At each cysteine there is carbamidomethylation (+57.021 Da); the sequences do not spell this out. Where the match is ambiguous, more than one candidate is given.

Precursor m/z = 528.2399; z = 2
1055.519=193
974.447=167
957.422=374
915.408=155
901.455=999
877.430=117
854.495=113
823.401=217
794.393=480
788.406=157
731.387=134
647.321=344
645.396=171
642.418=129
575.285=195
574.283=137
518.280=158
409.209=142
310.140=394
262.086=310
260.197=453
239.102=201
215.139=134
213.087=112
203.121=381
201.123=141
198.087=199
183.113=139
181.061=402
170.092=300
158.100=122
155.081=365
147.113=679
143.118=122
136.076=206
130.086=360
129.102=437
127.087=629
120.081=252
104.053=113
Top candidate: NM[Oxidation]FEEEIK
Chance of being right: 99%
Modified residues: oxidation on M2
Formula: C45H70N10O17S
Explained intensity: 36%
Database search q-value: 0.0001
Protein: Lamin-B1 isoform X1 (lmnb1, A0AC58GIK1)
Location: 211-218
Observed mass: 1054.465 Da
Order not fixed by the main ion series: N1-M2
Labelled peaks:
1055.519=193 (?)
974.447=167 (?)
957.422=374 (?)
915.408=155 (?)
901.455=999 (?)
877.430=117 (y7-CH4SO)
854.495=113 (?)
823.401=217 (?)
794.393=480 (y6)
788.406=157 (?)
731.387=134 (?)
647.321=344 (y5)
645.396=171 (?)
642.418=129 (?)
575.285=195 (?)
574.283=137 (?)
518.280=158 (y4)
409.209=142 (?)
310.140=394 (?)
262.086=310 (b2)
260.197=453 (y2)
239.102=201 (?)
215.139=134 (?)
213.087=112 (?)
203.121=381 (?)
201.123=141 (?)
198.087=199 (b2-CH4SO)
183.113=139 (?)
181.061=402 (?)
170.092=300 (?)
158.100=122 (?)
155.081=365 (?)
147.113=679 (y1)
143.118=122 (?)
136.076=206 (?)
130.086=360 (y1-NH3)
129.102=437 (y1-H2O)
127.087=629 (?)
120.081=252 (imm F)
104.053=113 (imm M)

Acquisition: Sample from Danio rerio. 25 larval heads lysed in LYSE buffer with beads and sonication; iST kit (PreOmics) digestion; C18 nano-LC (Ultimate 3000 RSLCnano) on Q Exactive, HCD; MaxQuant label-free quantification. Conditions of this sample: material: larval heads. Digestion protease: trypsin. The spectra were recorded on Q Exactive. Multiply charged fragments may be listed at their singly charged m/z, since the data were charge-deconvoluted.